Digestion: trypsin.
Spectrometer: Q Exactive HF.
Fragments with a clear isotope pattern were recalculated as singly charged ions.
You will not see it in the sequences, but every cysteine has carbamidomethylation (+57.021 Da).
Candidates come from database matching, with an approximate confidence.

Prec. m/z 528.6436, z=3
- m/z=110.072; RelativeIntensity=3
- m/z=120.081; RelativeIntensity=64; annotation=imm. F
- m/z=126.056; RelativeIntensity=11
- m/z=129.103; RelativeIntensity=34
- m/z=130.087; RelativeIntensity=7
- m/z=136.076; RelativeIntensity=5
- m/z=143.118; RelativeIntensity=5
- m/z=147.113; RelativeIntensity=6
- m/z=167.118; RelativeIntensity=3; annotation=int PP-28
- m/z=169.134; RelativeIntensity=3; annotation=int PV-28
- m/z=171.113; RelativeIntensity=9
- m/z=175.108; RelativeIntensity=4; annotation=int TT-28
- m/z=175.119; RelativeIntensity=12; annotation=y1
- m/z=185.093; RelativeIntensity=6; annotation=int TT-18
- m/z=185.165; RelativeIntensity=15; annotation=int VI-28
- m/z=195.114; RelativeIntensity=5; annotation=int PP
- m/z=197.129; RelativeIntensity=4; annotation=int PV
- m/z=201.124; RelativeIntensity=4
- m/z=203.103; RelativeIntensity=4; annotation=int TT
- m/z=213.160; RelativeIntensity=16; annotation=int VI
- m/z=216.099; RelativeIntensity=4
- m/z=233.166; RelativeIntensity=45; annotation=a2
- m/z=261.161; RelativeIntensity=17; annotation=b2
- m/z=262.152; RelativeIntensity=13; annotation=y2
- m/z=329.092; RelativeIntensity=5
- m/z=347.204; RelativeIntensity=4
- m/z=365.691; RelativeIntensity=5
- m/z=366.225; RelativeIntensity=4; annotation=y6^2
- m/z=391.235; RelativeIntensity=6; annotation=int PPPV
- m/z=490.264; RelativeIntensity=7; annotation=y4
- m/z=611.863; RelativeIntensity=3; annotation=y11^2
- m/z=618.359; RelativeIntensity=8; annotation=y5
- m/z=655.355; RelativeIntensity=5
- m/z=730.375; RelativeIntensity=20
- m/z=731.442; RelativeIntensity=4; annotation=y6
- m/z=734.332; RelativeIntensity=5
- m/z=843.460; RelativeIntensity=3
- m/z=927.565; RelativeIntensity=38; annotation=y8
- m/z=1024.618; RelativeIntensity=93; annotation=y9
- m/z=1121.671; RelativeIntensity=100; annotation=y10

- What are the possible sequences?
  1. LFTTPPPVIKVESR: very high